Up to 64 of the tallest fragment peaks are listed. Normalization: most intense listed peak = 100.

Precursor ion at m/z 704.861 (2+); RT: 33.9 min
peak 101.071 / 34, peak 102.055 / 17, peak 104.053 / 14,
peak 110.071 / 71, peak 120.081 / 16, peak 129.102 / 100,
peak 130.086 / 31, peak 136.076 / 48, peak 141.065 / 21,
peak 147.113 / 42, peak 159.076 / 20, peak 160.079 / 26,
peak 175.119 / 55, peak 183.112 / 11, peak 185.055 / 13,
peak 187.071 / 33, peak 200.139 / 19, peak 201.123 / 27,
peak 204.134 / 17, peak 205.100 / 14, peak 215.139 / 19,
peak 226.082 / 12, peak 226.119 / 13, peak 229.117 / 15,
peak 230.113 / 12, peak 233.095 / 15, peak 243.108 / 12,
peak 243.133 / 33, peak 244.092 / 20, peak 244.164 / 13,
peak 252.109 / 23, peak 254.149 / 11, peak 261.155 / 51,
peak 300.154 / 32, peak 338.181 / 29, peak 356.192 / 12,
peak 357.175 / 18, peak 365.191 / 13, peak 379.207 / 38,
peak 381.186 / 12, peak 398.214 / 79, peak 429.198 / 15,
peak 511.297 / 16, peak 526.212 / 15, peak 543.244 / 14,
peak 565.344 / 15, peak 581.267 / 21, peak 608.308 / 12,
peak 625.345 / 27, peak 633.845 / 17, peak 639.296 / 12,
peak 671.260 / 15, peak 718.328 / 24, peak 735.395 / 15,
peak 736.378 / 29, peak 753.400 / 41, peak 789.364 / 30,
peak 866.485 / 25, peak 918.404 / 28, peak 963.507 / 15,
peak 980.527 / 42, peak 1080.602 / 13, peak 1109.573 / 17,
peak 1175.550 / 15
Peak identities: imm Q 101.071, imm E 102.055, imm H 110.071, y1-18 129.102, y1-17 130.086, y1 147.113, a2 159.076, b2 187.071, int(DL-28) 201.123, int(LE-28) 215.139, int(EN-18) 226.082, int(DL) 229.117, int(QN) 243.108, int(LE) 243.133, int(EN) 244.092, int(HN) 252.109, y2 261.155, b3 300.154, int(NIQ) 356.192, int(LEN) 357.175, int(NIH) 365.191, y3-17 381.186, y3 398.214, b4 429.198, y4 511.297, b5-17 526.212, b5 543.244, y5 625.345, b6-17 639.296, y6-17 736.378, y6 753.400, y7 866.485, y8-17 963.507, y8 980.527, y9 1109.573
Peptide: ADLENIQNIHNK (99%)
Elemental formula: C59H97N19O21; Monoisotopic mass: 1407.7106 Da; Protein: 7SK snRNA methylphosphate capping enzyme bin3 (bin3, Q7K480); Taxon: Drosophila melanogaster; Neutral mass: 1407.707 Da; Residues the ladder does not order: A1-D2

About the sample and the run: Sample source (organism): Drosophila melanogaster. Digest: trypsin. These are HCD spectra acquired on Q Exactive.